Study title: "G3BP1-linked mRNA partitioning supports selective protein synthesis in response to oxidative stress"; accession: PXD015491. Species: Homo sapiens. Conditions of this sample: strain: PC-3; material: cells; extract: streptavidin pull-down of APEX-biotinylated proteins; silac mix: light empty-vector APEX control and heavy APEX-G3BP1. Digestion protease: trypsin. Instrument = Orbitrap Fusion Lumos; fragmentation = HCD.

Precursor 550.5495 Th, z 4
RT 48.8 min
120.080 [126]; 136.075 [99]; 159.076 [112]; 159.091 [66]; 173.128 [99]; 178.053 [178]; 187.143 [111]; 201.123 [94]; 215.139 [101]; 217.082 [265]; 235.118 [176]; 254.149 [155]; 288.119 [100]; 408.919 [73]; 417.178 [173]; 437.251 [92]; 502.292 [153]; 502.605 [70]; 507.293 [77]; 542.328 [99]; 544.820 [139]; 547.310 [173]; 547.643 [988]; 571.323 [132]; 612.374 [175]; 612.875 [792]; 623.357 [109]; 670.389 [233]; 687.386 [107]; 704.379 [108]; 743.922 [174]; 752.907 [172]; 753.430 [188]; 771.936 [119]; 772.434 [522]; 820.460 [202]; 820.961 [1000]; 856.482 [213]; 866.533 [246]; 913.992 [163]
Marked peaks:
- 612.88: y10(2+)
- 408.92: y10(3+)
- 670.39: y11(2+) +D
- 743.92: y12(2+) +F
- 772.43: y13(2+) +G
- 820.96: y14(2+) +P
- 547.64: y14(3+)
- 856.48: y15(2+) +A
- 571.32: y15(3+)
- 913.99: y16(2+) +D
- 159.08: b2 +GT
- 254.15: b3-18
- 187.14: int. TI-28
- 215.14: int. TI
- 217.08: int. TD
- 288.12: int. TDA
- 417.18: int. PGFD
- 120.08: imm F
Suggested sequence: GTITDAPGFDPLR(+10)DAEVLR(+10)K(+8)
Assignment confidence: probable, 90%
Elemental formula: C77[13C]18H155N17[15N]10O31; Calculated mass: 2198.1690 Da; Intensity explained: 65%; Backbone bonds with an ion: 8 of 19; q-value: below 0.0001; Species: Homo sapiens; Precursor neutral mass: 2198.169 Da